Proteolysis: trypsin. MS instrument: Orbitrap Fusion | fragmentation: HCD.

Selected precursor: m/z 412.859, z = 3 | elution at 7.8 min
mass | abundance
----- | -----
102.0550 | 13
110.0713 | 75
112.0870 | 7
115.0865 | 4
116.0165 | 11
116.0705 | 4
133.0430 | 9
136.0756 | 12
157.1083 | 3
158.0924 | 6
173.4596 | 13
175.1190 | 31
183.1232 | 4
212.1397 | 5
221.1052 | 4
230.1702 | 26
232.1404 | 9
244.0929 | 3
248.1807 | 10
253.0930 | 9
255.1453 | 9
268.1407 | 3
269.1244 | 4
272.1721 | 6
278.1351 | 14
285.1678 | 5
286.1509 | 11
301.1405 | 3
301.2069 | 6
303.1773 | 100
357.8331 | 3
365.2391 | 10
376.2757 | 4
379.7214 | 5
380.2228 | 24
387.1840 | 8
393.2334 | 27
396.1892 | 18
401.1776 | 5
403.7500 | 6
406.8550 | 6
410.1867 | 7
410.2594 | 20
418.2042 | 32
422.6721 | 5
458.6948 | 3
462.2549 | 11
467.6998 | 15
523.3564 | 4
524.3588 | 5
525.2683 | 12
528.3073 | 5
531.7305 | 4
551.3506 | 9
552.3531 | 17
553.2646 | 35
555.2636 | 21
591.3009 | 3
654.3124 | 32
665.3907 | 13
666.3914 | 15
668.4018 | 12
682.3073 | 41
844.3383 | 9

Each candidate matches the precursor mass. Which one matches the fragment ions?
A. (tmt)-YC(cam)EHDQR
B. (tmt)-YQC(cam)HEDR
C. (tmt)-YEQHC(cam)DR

A, i.e. (tmt)-YC(cam)EHDQR. Matched ions (b and y): 13 for A, 5 for B and 5 for C.

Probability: 99%
Labelled peaks: 303.1773 y2+, 110.0713 immonium H, 682.3073 b3+, 553.2646 b2+, 654.3124 a3+, 418.2042 y3+, 175.1190 y1+, 393.2334 b1+, 230.1702 tag ion, 555.2636 y4+, 467.6998 b5++, 278.1351 y4++, 102.0550 immonium E, 136.0756 immonium Y, 525.2683 a2+, 286.1509 y2-NH3+, 365.2391 a1+, 133.0430 immonium C(cam), 253.0930 HD internal, 844.3383 y6+, 410.1867 b4++, 112.0870 immonium R-NH3, 406.8550 p-H2O+++, 158.0924 y1-NH3+, 285.1678 y2-H2O+, 401.1776 y3-NH3+, 422.6721 y6++, 531.7305 b6++, 458.6948 b5-H2O++, 157.1083 y1-H2O+, 244.0929 DQ internal